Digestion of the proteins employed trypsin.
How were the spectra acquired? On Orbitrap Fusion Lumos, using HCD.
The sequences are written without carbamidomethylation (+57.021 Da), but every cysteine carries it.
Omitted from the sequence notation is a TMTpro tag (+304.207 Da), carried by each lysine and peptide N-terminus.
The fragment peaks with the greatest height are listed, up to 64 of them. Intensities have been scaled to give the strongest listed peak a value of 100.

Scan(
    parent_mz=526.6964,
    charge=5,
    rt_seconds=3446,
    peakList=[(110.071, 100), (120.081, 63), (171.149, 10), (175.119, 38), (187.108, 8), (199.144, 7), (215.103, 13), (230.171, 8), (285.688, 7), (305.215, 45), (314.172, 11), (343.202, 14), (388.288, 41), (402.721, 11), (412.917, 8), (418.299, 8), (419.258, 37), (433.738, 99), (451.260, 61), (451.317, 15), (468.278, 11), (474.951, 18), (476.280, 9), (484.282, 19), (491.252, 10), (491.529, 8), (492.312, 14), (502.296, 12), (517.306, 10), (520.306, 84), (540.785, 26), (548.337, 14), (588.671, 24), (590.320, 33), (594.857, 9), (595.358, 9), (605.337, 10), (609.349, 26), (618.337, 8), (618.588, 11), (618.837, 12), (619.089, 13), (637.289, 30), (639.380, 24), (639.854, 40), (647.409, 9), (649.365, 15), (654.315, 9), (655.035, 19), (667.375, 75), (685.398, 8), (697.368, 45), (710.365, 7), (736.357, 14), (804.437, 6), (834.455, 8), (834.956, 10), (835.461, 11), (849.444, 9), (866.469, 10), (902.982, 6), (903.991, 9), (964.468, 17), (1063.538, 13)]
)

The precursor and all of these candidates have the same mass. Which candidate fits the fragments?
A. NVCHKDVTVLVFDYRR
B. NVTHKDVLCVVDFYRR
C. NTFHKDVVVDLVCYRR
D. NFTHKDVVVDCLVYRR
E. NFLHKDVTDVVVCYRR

NTFHKDVVVDLVCYRR, listed as C.

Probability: 99%
Peak labels: {"immonium H": 110.07, "y6^2+": 433.74, "b2": 520.31, "b3": 667.38, "immonium F": 120.08, "b6^3+": 451.26, "cleaved tag": 305.22, "y11^2+": 697.37, "y10^2+": 639.85, "y1": 175.12, "b1": 419.26, "y9^2+": 590.32, "y4-NH3": 637.29, "y12^3+": 609.35, "y8^2+": 540.79, "a3": 639.38, "b10^3+": 588.67, "b7^3+": 484.28, "y13^3+": 655.04, "y7-NH3": 964.47, "b3-H2O": 649.37, "y5-NH3": 736.36, "a2": 492.31, "int(KD)": 548.34, "y8-NH3": 1063.54, "int(DV)": 215.10, "b2-H2O": 502.30, "int(DVV)": 314.17, "b4^2+": 402.72, "int(VV-CO)": 171.15, "y7^2+": 491.25, "b8^3+": 517.31, "y6": 866.47, "y6-NH3": 849.44, "y4": 654.32, "int(KDV)": 647.41, "int(HKD)": 685.40, "int(DV-CO)": 187.11, "b5^3+": 412.92, "int(VV)": 199.14, "b4": 804.44}